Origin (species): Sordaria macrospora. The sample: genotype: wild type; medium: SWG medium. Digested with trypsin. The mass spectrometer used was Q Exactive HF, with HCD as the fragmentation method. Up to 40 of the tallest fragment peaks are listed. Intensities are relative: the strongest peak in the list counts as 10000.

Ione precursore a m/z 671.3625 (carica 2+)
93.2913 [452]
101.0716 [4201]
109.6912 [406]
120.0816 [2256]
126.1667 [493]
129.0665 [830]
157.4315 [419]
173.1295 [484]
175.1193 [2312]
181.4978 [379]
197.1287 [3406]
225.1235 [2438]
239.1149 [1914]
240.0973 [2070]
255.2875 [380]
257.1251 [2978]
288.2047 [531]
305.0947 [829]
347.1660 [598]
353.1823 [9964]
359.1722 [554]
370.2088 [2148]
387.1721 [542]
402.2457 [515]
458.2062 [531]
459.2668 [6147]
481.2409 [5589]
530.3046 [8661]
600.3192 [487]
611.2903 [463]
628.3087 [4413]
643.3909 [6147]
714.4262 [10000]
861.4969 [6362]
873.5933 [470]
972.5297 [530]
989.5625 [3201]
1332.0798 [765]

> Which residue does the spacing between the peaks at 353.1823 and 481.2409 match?
That is a gap of 128.0586, so it matches glutamine (Q) (residue mass 128.0586).

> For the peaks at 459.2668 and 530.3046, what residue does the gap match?
The peaks are 71.0378 apart, matching alanine (A) with residue mass 71.0371.

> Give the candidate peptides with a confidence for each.
[Gln->pyro-Glu]-QIQQFALAGNLR
Conf.: strong

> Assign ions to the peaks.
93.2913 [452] [?]
101.0716 [4201] [Imm-Q]
109.6912 [406] [?]
120.0816 [2256] [Imm-F]
126.1667 [493] [?]
129.0665 [830] [int AG]
157.4315 [419] [?]
173.1295 [484] [?]
175.1193 [2312] [y1]
181.4978 [379] [?]
197.1287 [3406] [a2]
225.1235 [2438] [b2]
239.1149 [1914] [?]
240.0973 [2070] [?]
255.2875 [380] [?]
257.1251 [2978] [int QQ]
288.2047 [531] [y2]
305.0947 [829] [?]
347.1660 [598] [?]
353.1823 [9964] [b3]
359.1722 [554] [?]
370.2088 [2148] [int IQQ]
387.1721 [542] [?]
402.2457 [515] [y3]
458.2062 [531] [?]
459.2668 [6147] [y4]
481.2409 [5589] [b4]
530.3046 [8661] [y5]
600.3192 [487] [?]
611.2903 [463] [?]
628.3087 [4413] [b5]
643.3909 [6147] [y6]
714.4262 [10000] [y7]
861.4969 [6362] [y8]
873.5933 [470] [?]
972.5297 [530] [y9-NH3]
989.5625 [3201] [y9]
1332.0798 [765] [?]

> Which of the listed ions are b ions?
b2, b3, b4 and b5.